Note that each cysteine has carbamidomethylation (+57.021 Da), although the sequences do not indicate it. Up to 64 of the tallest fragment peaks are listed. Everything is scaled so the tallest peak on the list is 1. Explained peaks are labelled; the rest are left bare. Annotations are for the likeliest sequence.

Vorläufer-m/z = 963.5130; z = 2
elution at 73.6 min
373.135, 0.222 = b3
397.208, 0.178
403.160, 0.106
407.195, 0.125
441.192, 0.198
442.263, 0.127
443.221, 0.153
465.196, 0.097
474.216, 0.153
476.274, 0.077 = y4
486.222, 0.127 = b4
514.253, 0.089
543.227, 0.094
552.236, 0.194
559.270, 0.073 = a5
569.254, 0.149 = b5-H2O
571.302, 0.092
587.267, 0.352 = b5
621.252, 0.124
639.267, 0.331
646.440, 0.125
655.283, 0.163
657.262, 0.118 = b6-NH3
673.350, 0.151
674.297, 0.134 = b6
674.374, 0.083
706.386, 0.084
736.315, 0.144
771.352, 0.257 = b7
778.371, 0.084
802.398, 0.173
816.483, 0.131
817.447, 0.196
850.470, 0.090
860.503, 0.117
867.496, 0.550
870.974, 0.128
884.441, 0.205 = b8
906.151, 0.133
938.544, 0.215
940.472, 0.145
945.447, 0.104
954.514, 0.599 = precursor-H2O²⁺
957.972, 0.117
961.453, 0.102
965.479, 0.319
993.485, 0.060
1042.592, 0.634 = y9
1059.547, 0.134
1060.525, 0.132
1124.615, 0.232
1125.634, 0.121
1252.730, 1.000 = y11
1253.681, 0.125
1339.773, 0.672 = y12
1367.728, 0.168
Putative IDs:
* QEDLTSPLPGWIIESLK, probable, 90%
Precursor error: -1.6 ppm
Bond coverage: 7 of 16
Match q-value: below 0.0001
Protein match: F17A17.37 protein (ATHA2-1, Q9SFB1)
Location: 221-237
Organism: Arabidopsis thaliana

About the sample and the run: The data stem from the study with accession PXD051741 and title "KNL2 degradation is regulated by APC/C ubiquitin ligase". organism=Arabidopsis thaliana. Experimental condition: extract: IgG bead affinity purification, in-gel tryptic digest. Proteolytic enzyme: trypsin. Source instrument: maXis.